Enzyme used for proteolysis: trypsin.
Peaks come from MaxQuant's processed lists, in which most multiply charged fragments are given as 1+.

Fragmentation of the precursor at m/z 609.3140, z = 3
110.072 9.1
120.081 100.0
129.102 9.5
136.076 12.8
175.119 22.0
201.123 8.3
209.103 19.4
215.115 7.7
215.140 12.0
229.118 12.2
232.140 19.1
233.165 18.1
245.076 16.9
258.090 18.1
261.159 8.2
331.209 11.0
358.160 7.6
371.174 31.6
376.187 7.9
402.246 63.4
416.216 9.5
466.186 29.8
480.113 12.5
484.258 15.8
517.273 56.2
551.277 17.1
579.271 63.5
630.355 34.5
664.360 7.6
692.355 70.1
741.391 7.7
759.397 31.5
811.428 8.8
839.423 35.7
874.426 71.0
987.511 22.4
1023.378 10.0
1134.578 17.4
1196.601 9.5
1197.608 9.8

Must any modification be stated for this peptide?
Yes. What should be reported: carbamidomethylation on C4.

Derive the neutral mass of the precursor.
The calculation (m/z − 1.00728) × 3 returns 1824.920 Da.

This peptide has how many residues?
16 residues long.

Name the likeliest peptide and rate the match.
HAPC(cam)ILFIDEIDAVGR
P(correct): 99%

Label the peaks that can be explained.
110.072 = H immonium, 120.081 = F immonium, 175.119 = y1+, 201.123 = int ID-CO, 209.103 = b2+, 215.115 = y2-NH3+, 229.118 = int ID, 232.140 = y2+, 233.165 = int LF-CO, 245.076 = int DE, 258.090 = int PC(cam), 261.159 = int LF, 331.209 = y3+, 358.160 = int IDE, 371.174 = int PC(cam)I, 376.187 = int FID, 402.246 = y4+, 466.186 = b4+, 484.258 = int PC(cam)IL, 517.273 = y5+, 551.277 = a5+, 579.271 = b5+, 630.355 = y6+, 664.360 = a6+, 692.355 = b6+, 741.391 = y7-H2O+, 759.397 = y7+, 811.428 = a7+, 839.423 = b7+, 874.426 = y8+, 987.511 = y9+, 1134.578 = y10+

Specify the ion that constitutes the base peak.
The identity of the m/z 120.081 peak is F immonium: the immonium ion of phenylalanine.

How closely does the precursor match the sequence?
The calculated m/z comes out at 609.3137, for an error of +0.5 ppm.

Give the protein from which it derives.
AFG3-like protein 2 (LOC118277864, A0A2H1WV73, Spodoptera frugiperda), residues 372 to 387; the same sequence is also encoded elsewhere (other genes: 1).